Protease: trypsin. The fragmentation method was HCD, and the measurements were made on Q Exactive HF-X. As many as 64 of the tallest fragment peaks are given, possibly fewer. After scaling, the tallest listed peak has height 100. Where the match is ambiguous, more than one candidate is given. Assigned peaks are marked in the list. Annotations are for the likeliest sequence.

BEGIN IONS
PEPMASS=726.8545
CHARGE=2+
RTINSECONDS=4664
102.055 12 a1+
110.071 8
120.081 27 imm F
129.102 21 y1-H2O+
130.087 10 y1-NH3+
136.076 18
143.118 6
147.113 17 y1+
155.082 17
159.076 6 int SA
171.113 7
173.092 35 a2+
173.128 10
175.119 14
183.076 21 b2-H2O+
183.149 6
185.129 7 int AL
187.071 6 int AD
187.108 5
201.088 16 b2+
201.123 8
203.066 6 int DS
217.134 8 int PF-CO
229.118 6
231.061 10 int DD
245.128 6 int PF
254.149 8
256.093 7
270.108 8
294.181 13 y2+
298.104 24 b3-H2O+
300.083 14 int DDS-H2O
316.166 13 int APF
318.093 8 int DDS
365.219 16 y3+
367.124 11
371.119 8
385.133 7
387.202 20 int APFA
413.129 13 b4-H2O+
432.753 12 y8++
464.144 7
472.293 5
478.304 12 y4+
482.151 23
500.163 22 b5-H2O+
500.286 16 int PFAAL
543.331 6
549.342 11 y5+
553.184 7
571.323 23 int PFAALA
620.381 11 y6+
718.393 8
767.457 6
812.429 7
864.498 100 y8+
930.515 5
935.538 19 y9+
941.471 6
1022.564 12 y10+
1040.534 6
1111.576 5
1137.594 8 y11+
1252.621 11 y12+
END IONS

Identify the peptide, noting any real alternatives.
EADDSAPFAALAFK (99%)

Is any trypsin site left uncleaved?
None were missed.

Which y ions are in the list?
y1, y2, y3, y4, y5, y6, y8, y9, y10, y11 and y12.

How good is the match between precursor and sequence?
m/z calculated: 726.8539. Resulting error: +0.8 ppm.